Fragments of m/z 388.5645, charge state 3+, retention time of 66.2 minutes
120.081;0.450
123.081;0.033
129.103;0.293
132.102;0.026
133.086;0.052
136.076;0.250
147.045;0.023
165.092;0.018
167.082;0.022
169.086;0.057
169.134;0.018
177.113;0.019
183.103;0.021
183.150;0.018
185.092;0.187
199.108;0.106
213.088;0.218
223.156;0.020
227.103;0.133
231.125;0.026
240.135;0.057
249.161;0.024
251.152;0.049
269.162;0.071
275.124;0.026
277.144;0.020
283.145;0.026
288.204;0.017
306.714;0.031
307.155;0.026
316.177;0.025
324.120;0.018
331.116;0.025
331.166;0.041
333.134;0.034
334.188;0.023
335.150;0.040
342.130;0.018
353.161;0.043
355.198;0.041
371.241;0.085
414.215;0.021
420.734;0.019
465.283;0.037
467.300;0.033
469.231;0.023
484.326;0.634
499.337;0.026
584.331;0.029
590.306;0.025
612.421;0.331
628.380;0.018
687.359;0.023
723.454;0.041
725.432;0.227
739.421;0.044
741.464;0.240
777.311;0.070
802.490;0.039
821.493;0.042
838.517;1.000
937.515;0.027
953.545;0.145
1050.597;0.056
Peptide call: LPDPEKPVRL
Probability correct: 99%
Elemental formula: C53H90N14O15 | Calculated monoisotopic mass: 1162.6710 Da | Precursor mass error: +0.6 ppm | Matched intensity: 57% | Backbone bonds with an ion: 8 of 9 | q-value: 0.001
Interpreted peaks: 132.102 is y1; 183.150 is a2; 185.092 is internal PD-CO; 199.108 is internal PE-CO; 213.088 is internal PD; 227.103 is internal PE; 288.204 is y2; 306.714 is y5^2; 324.120 is internal DPE-H2O; 342.130 is internal DPE; 355.198 is internal PEK; 467.300 is y4-NH3; 484.326 is y4; 612.421 is y5; 723.454 is y6-H2O; 741.464 is y6; 821.493 is y7-NH3; 838.517 is y7; 953.545 is y8; 1050.597 is y9

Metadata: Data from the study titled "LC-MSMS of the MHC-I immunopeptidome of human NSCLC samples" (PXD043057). Organism of origin: Homo sapiens. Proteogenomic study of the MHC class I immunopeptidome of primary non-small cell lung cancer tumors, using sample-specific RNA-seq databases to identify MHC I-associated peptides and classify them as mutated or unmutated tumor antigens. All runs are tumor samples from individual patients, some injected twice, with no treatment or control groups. Sample details: material: lung tumor tissue; clinical group: non-small cell lung carcinoma; extract: MHC class I immunoprecipitation (W6/32), eluted peptides. No protease was added before measurement. Recorded on orbitrap.